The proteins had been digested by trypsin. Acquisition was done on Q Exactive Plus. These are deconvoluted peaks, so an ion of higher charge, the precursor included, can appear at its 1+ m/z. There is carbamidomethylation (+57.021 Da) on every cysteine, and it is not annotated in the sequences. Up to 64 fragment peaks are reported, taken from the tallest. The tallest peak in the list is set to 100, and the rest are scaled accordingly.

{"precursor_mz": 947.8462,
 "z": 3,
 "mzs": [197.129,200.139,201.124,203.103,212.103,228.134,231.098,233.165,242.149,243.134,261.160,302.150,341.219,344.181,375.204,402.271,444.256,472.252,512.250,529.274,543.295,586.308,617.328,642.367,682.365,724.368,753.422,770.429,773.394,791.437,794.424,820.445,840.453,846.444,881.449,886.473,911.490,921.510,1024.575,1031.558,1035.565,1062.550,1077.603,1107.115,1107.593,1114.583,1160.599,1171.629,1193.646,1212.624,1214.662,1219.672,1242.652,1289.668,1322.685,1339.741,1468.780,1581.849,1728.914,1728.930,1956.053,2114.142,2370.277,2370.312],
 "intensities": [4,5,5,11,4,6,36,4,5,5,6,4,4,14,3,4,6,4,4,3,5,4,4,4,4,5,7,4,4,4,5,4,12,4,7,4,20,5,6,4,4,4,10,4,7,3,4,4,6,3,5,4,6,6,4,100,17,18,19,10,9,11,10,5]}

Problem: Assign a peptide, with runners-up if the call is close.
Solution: TEIAGPGFINIFLEPAFLASHVDAALK, 0.99

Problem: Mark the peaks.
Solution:
m/z 402.271: y4
m/z 753.422: y7
m/z 840.453: y8
m/z 911.490: y9
m/z 1024.575: y10
m/z 1171.629: y11
m/z 1339.741: y13
m/z 1468.780: y14
m/z 1581.849: y15
m/z 791.437: y15++
m/z 1728.930: y16
m/z 921.510: y17++
m/z 1956.053: y18
m/z 2370.277: y22
m/z 231.098: b2
m/z 344.181: b3
m/z 773.394: b8
m/z 886.473: b9
m/z 1242.652: b12-H2O
m/z 203.103: a2
m/z 200.139: int(IN-CO)
m/z 212.103: int(GPG)
m/z 228.134: int(IN)
m/z 233.165: int(FI-CO)
m/z 242.149: int(IAG)
m/z 243.134: int(EI)
m/z 261.160: int(FI)
m/z 302.150: int(PGF)
m/z 341.219: int(INI)
m/z 375.204: int(FIN)
m/z 529.274: int(PGFIN)

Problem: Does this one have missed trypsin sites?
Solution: None were missed.